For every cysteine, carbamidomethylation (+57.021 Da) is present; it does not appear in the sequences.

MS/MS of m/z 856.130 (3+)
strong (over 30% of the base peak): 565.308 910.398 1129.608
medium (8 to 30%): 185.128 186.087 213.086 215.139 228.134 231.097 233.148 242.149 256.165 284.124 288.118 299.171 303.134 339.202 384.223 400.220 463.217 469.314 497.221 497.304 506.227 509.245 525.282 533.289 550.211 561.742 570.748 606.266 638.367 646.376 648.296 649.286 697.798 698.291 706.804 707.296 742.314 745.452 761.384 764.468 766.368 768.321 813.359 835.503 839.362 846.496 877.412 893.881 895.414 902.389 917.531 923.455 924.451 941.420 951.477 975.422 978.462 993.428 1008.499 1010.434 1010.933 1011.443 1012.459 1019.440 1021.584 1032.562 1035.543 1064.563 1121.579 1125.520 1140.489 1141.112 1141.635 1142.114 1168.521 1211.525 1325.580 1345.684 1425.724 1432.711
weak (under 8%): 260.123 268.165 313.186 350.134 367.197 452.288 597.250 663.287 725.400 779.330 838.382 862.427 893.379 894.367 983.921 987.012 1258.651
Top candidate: AALQLPGIAWISSEPDATVLTDVAK
Match confidence: very strong, 99%
Molecular formula: C116H188N28O37 | Neutral mass: 2565.368 Da
Peak identities:
  533.289 y5
  646.376 y6
  745.452 y7
  846.496 y8
  917.531 y9
  1032.562 y10
  1129.608 y11
  565.308 y11++
  1258.651 y12
  1345.684 y13
  1432.711 y14
  987.012 y19++
  1035.543 y20++
  256.165 b3
  384.223 b4
  497.304 b5
  764.468 b8
  835.503 b9
  1021.584 b10
  367.197 b4-NH3
  469.314 a5
  242.149 int(GIA)
  268.165 int(LPG)
  284.124 int(PDA)
  288.118 int(DAT)
  313.186 int(ALQ)
  339.202 int(QLP)
  452.288 int(LQLP)
  525.282 int(PGIAW)
  638.367 int(PGIAWI)
Apparently also in the isolation window: SNHGLSGDAATEANSYIDYAINALT/3 at m/z 856.73, with y2 233.148, b5 509.245, b8 768.321, b9 839.362, b10 910.398, b11 1011.443, b12 1140.489, b13 1211.525

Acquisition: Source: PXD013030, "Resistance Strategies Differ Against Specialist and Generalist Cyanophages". Sample details: organism: Synechococcus; treatment: cyanophage infection. Digested with trypsin. MS2 spectra: HCD, acquired on Q Exactive.